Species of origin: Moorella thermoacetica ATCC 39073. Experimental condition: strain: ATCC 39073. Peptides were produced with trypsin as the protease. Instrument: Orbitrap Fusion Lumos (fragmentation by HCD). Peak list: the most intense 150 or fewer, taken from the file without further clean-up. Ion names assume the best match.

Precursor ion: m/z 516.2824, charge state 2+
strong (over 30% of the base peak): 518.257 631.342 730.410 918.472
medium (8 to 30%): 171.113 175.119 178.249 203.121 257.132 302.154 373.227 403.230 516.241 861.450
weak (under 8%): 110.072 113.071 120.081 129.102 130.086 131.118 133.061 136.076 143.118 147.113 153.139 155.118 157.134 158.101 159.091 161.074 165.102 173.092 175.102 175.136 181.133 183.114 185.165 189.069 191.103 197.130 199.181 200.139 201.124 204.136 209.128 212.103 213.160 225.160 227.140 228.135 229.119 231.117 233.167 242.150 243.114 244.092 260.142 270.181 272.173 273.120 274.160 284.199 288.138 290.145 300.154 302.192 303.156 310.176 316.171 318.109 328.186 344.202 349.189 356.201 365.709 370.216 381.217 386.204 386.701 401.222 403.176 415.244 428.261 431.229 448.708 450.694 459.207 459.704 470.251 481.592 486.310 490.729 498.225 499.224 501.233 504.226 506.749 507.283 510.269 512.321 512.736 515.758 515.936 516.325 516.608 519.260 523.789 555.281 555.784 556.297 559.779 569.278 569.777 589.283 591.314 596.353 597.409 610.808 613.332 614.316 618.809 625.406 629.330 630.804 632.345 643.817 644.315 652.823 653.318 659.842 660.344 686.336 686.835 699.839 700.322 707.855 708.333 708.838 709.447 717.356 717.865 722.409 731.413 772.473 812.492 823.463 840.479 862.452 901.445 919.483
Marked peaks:
* 175.119 = y1
* 290.145 = y2
* 403.230 = y3
* 518.257 = y4
* 631.342 = y5
* 316.171 = y5++
* 730.410 = y6
* 365.709 = y6++
* 861.450 = y7
* 431.229 = y7++
* 918.472 = y8
* 171.113 = b2
* 302.154 = b3
* 401.222 = b4
* 629.330 = b6
* 273.120 = y2-NH3
* 386.204 = y3-NH3
* 501.233 = y4-NH3
* 613.332 = y5-H2O
* 614.316 = y5-NH3
* 901.445 = y8-NH3
* 143.118 = a2
* 274.160 = a3
* 373.227 = a4
* 161.074 = internal GM-CO
* 185.165 = internal VI-CO
* 189.069 = internal GM
* 201.124 = internal ID-CO
* 203.121 = internal MV-CO
* 213.160 = internal VI
* 229.119 = internal ID
* 231.117 = internal MV
* 288.138 = internal GMV
* 328.186 = internal VID
* 344.202 = internal MVI
* 303.156 = b3 13C
* 519.260 = y4 13C
* 632.345 = y5 13C
* 731.413 = y6 13C
* 862.452 = y7 13C
* 919.483 = y8 13C
Peptide: LGMVIDLDR, probability 0.99
Calculated monoisotopic mass: 1030.5481 Da; Mass error: +2.1 ppm; Protein match: 4Fe-4S ferredoxin, iron-sulfur binding protein (Moth_1907, Q2RH82); Organism: Moorella thermoacetica; Precursor neutral mass: 1030.550 Da